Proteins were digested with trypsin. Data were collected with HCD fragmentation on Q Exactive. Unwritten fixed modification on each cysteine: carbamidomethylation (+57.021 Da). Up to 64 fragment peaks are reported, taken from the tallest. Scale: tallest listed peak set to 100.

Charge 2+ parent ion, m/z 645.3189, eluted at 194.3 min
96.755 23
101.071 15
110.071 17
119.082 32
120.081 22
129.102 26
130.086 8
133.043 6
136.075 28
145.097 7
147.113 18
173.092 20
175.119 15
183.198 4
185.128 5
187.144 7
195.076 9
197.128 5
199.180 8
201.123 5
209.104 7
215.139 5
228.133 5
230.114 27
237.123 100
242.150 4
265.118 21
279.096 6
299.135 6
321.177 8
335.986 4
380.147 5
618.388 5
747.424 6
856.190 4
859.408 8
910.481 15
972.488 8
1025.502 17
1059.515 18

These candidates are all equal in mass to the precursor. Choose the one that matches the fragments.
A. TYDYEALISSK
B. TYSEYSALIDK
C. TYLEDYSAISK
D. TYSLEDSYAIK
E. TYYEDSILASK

(A)
Ion types: b and y; matched: 8 for A, 3 for B, 3 for C, 3 for D and 4 for E.

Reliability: 0.99
Fragment matches:
129.102	y1-H2O
130.086	y1-NH3
136.075	imm(Y)
147.113	y1
185.128	AL internal
201.123	IS internal
237.123	a2
265.118	b2
279.096	YD internal
321.177	y3
380.147	b3
618.388	y6
747.424	y7
910.481	y8
1025.502	y9